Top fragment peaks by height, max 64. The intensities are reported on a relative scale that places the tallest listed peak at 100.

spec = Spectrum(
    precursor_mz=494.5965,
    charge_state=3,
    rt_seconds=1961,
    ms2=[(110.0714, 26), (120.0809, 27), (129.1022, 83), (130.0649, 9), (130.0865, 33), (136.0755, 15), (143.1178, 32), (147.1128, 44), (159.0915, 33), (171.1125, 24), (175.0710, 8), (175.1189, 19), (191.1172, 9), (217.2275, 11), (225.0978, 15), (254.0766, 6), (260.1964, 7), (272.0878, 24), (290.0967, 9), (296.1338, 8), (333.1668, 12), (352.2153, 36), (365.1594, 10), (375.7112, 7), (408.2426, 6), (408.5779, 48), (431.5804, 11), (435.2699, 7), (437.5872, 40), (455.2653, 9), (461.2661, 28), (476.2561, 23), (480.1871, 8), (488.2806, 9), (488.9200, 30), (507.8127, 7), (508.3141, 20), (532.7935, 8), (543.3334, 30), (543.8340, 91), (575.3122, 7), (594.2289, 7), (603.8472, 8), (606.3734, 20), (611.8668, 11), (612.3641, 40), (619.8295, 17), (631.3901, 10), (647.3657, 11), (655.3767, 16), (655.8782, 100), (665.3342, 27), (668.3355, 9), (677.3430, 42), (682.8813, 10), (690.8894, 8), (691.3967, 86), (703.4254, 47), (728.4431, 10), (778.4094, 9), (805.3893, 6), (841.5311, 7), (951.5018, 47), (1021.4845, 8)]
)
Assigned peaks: y1-H2O at 129.10, y1-NH3 at 130.09, Y immonium at 136.08, y1 at 147.11, W immonium at 159.09, int. DSS-H2O at 272.09, int. DSS at 290.10, y7(2+) at 476.26, p-NH3(3+) at 488.92, y8(2+) at 532.79, y10(2+) at 619.83, b11(2+) at 668.34, y11(2+) at 677.34, y7 at 951.50
Best candidate: KDSSLPTRTYWK, probability 90%
Theoretical neutral mass: 1480.7674 Da | Explained intensity: 29% | Bond coverage: 5 of 11 | Protein: Protein PRRC2C (Prrc2c, Q3TLH4)

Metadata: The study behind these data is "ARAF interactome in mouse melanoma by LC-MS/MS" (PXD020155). Organism: Mus musculus. Recorded for this sample: strain: NRAS-mutated mouse melanoma cells; material: cultured melanoma cells; medium: HAM F-12 with 10% fetal bovine serum; extract: anti-ARAF immunoprecipitation, on-bead tryptic digest. Cleaved with trypsin. Run on Q Exactive HF-X, fragmented with HCD.